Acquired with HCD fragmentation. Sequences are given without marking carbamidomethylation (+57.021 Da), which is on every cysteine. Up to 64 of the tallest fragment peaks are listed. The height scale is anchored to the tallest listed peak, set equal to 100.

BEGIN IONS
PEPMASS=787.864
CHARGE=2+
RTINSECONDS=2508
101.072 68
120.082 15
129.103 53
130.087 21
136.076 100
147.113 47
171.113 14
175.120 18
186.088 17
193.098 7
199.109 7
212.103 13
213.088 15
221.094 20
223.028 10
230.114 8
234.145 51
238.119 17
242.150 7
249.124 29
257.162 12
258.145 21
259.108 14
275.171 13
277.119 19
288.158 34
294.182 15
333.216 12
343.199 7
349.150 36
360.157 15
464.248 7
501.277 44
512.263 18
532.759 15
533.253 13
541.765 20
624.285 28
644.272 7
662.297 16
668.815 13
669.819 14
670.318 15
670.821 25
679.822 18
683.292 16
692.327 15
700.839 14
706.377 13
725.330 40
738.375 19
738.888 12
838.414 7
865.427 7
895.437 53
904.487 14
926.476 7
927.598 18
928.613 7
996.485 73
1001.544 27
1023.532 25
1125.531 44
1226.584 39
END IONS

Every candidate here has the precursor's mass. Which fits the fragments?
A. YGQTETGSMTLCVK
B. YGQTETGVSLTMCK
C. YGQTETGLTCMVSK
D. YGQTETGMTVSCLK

Option: C; peptide: YGQTETGLTCMVSK. The b and y ions that match come to 8 for A, 8 for B, 13 for C and 8 for D.

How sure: 0.99
Assignments:
101.072: immonium Q
129.103: y1-H2O
130.087: y1-NH3
136.076: immonium Y
147.113: y1
171.113: int GL
186.088: int GQ
193.098: a2
212.103: int QT-H2O
221.094: b2
230.114: int QT
234.145: y2
333.216: y3
349.150: b3
464.248: y4
624.285: y5
668.815: y12-H2O++
725.330: y6
838.414: y7
895.437: y8
996.485: y9
1125.531: y10
1226.584: y11